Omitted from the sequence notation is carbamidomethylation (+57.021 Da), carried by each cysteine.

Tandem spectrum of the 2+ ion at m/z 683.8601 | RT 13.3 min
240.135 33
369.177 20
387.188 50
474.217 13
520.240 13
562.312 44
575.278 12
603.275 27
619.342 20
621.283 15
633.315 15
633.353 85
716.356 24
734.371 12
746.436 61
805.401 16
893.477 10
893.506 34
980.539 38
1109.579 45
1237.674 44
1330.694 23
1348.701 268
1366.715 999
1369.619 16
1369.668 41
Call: EKESFLAGSGTLK
Est. probability: 0.99
PTMs: none | Chemical formula: C60H99N15O21 | Theoretical neutral mass: 1365.7140 Da | Precursor error: -6.1 ppm | Explained intensity: 80% | Bond coverage: 7 of 12 | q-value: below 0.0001 | Observed mass: 1365.706 Da
Assignments: precursor 1366.715; y7 633.353; y8 746.436; b3 387.188; y11 1109.579; y12 1237.674; y6 562.312; y10 980.539; y9 893.506; b2-H2O 240.135; b5-H2O 603.275; b6-H2O 716.356; b3-H2O 369.177; y12(2+) 619.342; b7 805.401; b5 621.283; b4 474.217; b6 734.371

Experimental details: Origin (species): Akkermansia muciniphila ATCC BAA-835. Recorded for this sample: strain: ATCC BAA-835; treatment: monoculture; medium: BHI base medium; material: cell pellet; time: 24 h. Peptides were generated by digestion with trypsin. The instrument was timsTOF Pro.